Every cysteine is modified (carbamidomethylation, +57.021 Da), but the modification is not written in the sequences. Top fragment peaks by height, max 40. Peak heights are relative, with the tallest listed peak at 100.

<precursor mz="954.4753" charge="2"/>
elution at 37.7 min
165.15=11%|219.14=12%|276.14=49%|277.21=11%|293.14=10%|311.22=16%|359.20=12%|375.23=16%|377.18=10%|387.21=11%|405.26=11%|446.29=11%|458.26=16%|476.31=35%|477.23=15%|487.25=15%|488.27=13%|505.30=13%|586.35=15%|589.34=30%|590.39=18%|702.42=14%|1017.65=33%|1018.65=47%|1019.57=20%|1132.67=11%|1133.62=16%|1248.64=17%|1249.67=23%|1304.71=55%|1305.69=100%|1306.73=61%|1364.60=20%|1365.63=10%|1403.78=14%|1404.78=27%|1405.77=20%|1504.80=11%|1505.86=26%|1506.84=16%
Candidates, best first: {"GAFQTVGDDPAFIIAEEK": "99%"}
Explained intensity: 41% | Source protein: Glutamyl-tRNA(Gln) amidotransferase subunit D (gatD, A9A139) | Location: 265-282 | Species: Nitrosopumilus maritimus | Order taken from the database: G1-Q4, G7-D8, P10-F12, E16-K18
Peak annotations:
405.26 → y3
476.31 → y4
589.34 → y5
702.42 → y6
1017.65 → y9
1132.67 → y10
1304.71 → y12
1403.78 → y13
1504.80 → y14
505.30 → b5
458.26 → y4-18
487.25 → b5-18
586.35 → b6-18
1404.78 → a14
276.14 → y2 or b3
387.21 → b4-17 or y3-18

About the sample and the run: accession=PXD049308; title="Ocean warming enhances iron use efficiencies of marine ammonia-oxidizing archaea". The sample comes from Nitrosopumilus maritimus SCM1. Sample conditions: strain: SCM1; material: whole cells; medium: trace metal clean medium with 1 mM ammonia. The peptides result from digestion with trypsin. Run on Orbitrap Fusion. Fragment masses are of low resolution, good to about 0.5 m/z.